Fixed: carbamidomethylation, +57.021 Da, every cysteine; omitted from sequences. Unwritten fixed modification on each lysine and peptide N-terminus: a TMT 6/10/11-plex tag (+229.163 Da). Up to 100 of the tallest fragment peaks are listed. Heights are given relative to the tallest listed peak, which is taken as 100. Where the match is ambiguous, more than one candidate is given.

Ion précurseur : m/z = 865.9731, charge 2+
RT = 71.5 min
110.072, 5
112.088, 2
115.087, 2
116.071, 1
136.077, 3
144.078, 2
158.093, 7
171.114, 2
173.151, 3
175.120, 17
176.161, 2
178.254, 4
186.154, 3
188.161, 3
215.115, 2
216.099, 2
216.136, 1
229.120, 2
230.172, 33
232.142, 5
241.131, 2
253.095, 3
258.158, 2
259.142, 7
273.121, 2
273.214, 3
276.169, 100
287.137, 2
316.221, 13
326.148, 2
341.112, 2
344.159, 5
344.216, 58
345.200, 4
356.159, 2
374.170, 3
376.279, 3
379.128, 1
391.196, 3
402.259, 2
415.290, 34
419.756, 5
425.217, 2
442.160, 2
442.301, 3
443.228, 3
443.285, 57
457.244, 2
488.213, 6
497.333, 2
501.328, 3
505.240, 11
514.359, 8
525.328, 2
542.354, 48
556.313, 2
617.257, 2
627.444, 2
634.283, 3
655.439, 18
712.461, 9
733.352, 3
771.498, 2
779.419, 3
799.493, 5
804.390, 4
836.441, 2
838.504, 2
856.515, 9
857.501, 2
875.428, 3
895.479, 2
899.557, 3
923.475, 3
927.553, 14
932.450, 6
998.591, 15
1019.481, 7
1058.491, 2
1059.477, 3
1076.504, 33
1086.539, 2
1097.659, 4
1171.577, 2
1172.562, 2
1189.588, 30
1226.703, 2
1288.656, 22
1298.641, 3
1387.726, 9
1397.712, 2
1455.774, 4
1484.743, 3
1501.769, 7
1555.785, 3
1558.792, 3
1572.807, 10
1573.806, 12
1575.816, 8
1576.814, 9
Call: NVVIGSGAAVENDTR
Conf.: 99%
Next best: nothing close
PTMs: only the fixed ones
Formula: C69[13C]4H124N21[15N]O26
Mass error: +8.9 ppm
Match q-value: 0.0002
From protein: UDP-3-O-(3-hydroxymyristoyl)-like protein (Dhaf_4502, B8FWK5)
Residues: 196-210
Protein's organism: Desulfitobacterium hafniense
Stretches of unproven order: none
Interpreted peaks: 175.120 y1; 276.169 y2; 391.196 y3; 505.240 y4; 634.283 y5; 733.352 y6; 804.390 y7; 875.428 y8; 932.450 y9; 1019.481 y10; 1076.504 y11; 1189.588 y12; 1288.656 y13; 1387.726 y14; 344.216 b1; 443.285 b2; 542.354 b3; 655.439 b4; 712.461 b5; 799.493 b6; 856.515 b7; 927.553 b8; 998.591 b9; 1097.659 b10; 1226.703 b11; 1455.774 b13; 158.093 y1-NH3; 258.158 y2-H2O; 259.142 y2-NH3; 374.170 y3-NH3; 488.213 y4-NH3; 617.257 y5-NH3; 1058.491 y11-H2O; 1059.477 y11-NH3; 1171.577 y12-H2O; 1172.562 y12-NH3; 525.328 b3-NH3; 838.504 b7-H2O; 316.221 a1; 415.290 a2; 514.359 a3; 627.444 a4; 771.498 a6; 899.557 a8; 171.114 internal IG; 216.099 internal SGA; 229.120 internal VE; 273.121 internal GSGA; 287.137 internal SGAA; 112.088 imm R-NH3; 230.172 tag ion

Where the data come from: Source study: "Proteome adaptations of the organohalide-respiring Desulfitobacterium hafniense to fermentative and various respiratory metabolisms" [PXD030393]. Sample from Desulfitobacterium hafniense DCB-2. Sample details: strain: DCB-2; material: cells; extract: OFF-Gel peptide fraction; fraction: 02. Protease used: trypsin. Run on Orbitrap Fusion Lumos, fragmented with HCD.